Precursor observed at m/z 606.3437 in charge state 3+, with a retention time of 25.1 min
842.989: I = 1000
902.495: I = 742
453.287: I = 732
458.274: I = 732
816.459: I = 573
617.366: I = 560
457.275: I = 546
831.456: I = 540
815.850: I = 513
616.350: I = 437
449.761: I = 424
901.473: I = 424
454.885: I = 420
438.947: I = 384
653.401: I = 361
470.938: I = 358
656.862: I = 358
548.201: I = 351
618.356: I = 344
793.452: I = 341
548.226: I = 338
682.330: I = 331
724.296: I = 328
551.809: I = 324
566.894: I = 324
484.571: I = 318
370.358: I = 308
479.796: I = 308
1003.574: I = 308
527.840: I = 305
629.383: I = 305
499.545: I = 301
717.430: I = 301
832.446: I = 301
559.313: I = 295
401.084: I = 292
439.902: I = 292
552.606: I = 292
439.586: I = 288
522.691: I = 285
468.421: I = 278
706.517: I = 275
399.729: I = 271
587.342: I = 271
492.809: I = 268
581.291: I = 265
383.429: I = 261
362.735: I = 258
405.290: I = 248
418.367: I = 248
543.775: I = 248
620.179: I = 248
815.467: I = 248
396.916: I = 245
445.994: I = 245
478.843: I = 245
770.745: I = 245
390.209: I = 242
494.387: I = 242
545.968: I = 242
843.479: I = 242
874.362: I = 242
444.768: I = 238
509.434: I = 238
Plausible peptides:
  TVKQPVYVADVSKGIVN | 99%
PTMs: none
Molecular formula: C82H137N21O25
Precursor error: -0.1 ppm
Bonds covered: 8 of 16
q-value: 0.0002
Protein match: NADH dehydrogenase [ubiquinone] 1 alpha subcomplex subunit 9, mitochondrial (Ndufa9, Q9DC69)
Position in protein: 235-251
Measured neutral mass: 1816.009 Da
Order not fixed by the main ion series: T1-Q4, P5-V6, D10-V11, S12-I15
Ion assignments:
399.729 b7-H2O^2+
449.761 b8-NH3^2+
457.275 b4
458.274 b8^2+
617.366 y6
653.401 b6
793.452 b15^2+
816.459 b7
831.456 y8
842.989 b16^2+
902.495 y9

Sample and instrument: The analysed material came from Mus musculus. Sample conditions: material: cerebellum; extract: endogenous peptide extract. The analysis was done without digesting the sample with a protease. Source instrument: timsTOF HT.